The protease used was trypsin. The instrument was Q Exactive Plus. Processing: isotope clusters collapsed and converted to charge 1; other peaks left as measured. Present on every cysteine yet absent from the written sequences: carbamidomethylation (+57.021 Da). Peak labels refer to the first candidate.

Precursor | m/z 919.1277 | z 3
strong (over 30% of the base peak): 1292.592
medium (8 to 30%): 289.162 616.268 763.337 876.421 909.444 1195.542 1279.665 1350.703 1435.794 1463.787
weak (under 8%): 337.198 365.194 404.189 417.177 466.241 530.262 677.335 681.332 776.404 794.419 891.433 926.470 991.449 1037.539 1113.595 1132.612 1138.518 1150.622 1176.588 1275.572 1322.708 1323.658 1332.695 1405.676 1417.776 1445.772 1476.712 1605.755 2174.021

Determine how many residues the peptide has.
It contains 26 residues.

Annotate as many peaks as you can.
{"289.162": "y2 +NR", "404.189": "y3 +D", "616.268": "y5 +PD", "763.337": "y6 +F", "876.421": "y7 +I", "991.449": "y8 +D", "1138.518": "y9 +F", "1195.542": "y10 +G", "1292.592": "y11 +P", "1405.676": "y12 +I", "1476.712": "y13 +A", "1605.755": "y14 +E", "365.194": "b4", "466.241": "b5 +T", "681.332": "b8 +GGT", "794.419": "b9 +L", "909.444": "b10 +D", "1037.539": "b11 +K", "1150.622": "b12 +L", "1279.665": "b13 +E", "1350.703": "b14 +A", "1463.787": "b15 +I", "1176.588": "b23(2+)", "1275.572": "y11-NH3", "776.404": "b9-H2O", "891.433": "b10-H2O", "1132.612": "b12-H2O", "1332.695": "b14-H2O", "1445.772": "b15-H2O", "337.198": "a4", "1322.708": "a14", "1435.794": "a15", "417.177": "internal PGFD", "530.262": "internal PGFDI", "677.335": "internal PGFDIF"}

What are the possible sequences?
GLGHTGGTLDKLEAIPGFDIFPDDNR
Conf.: confident

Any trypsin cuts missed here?
Missed sites: 1, after K11.

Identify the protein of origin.
Thymidine phosphorylase (deoA, A0A156Q694), residues 120 to 145 (shared; other genes: 1).

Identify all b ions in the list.
b4, b5, b8, b9, b10, b11, b12, b13, b14, b15 and b23.

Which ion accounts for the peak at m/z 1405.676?
That peak, m/z 1405.676, is y12: the last 12 residues (IPGFDIFPDDNR), charge 1+.